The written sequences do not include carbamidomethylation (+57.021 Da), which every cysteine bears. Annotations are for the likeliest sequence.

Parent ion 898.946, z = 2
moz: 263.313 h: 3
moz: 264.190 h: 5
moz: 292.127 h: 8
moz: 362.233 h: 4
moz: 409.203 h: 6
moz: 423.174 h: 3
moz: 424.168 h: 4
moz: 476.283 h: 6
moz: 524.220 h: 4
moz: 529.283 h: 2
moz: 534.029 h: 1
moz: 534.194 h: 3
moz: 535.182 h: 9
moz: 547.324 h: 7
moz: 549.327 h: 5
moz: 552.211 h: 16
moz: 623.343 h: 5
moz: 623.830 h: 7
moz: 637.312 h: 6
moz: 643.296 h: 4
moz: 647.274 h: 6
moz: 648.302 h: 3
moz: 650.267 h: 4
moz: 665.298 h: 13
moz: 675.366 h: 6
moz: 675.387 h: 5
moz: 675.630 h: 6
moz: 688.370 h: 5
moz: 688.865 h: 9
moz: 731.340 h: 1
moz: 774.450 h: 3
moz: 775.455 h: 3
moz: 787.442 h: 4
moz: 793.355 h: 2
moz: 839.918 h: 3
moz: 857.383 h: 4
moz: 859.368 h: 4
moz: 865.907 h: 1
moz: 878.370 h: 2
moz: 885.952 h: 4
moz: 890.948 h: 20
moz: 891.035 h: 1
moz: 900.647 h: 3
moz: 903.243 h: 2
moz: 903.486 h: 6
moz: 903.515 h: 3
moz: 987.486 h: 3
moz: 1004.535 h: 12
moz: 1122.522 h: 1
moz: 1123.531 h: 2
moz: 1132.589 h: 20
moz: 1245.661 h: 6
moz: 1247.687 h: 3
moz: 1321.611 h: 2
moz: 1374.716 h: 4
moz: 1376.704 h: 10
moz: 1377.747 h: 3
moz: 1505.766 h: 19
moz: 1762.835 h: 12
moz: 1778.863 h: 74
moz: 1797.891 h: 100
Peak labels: 362.233 is y3, 476.283 is y4, 547.324 is y5, 675.387 is y6, 774.450 is y7, 903.486 is y8, 1004.535 is y9, 1132.589 is y10, 1245.661 is y11, 623.343 is y11++, 1374.716 is y12, 1505.766 is y13, 292.127 is b2, 423.174 is b3, 552.211 is b4, 665.298 is b5, 793.355 is b6, 1122.522 is b9, 1321.611 is b11, 534.194 is b4-H2O, 535.182 is b4-NH3, 647.274 is b5-H2O, 524.220 is a4
Sequence: QYMEIQTEVQANSKK [near certain]
Calculated mass: 1795.8774 Da | Bonds covered: 11 of 14 | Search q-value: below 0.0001 | Observed mass: 1795.877 Da | Stretches of unproven order: Q1-Y2, S13-K15

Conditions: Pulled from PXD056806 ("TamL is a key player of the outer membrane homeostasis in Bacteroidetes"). Species: Flavobacterium johnsoniae. Recorded for this sample: medium: CYE medium. Enzyme: trypsin. The peptides were measured on timsTOF Pro.